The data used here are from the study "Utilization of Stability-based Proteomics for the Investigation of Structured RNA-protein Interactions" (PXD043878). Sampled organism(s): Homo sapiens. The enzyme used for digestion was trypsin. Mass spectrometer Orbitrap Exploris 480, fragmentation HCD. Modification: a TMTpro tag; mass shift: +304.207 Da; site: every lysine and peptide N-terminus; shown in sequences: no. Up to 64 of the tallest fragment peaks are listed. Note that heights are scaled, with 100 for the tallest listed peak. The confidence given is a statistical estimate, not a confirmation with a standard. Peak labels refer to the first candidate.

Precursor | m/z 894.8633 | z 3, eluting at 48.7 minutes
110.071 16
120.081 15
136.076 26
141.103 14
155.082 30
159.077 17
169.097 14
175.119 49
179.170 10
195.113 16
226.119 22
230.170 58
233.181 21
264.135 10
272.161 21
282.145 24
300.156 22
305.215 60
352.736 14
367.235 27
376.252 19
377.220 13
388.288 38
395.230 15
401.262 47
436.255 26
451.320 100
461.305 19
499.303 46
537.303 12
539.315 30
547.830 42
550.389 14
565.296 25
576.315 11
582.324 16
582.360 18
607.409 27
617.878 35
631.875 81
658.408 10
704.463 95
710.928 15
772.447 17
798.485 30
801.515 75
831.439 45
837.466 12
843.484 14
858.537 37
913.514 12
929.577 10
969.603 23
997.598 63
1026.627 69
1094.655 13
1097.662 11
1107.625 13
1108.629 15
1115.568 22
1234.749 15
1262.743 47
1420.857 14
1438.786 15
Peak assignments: int PA-CO (141.10) | int GP (155.08) | int PA (169.10) | int PP (195.11) | int PAG (226.12) | int PPS-H2O (264.14) | int PPS (282.15) | tag ion (305.22) | y4++ (352.74) | int PPSL (395.23) | y5++ (401.26) | b1 (436.26) | y1 (451.32) | b3++ (499.30) | a2 (537.30) | b4-NH3++ (539.32) | b4++ (547.83) | y2 (550.39) | b2 (565.30) | y3 (607.41) | b6++ (631.88) | y4 (704.46) | y12++ (710.93) | b9++ (772.45) | y5 (801.52) | y6 (858.54) | y7 (929.58) | a3 (969.60) | b3 (997.60) | y8 (1026.63) | b4 (1094.66) | b17-H2O++ (1107.63) | a6 (1234.75) | b6 (1262.74) | y12 (1420.86)
Peptide: MEKPPAPPSLPAGPPGVK - firm
Modified residues: only the fixed ones
Chemical formula: C105[13C]21H207N23[15N]6O31S
Monoisotopic mass: 2681.5760 Da
Explained intensity: 65%
Cleavages seen: 14 of 17
Precursor neutral mass: 2681.568 Da
Residues the ladder does not order: P5-A6, P7-S9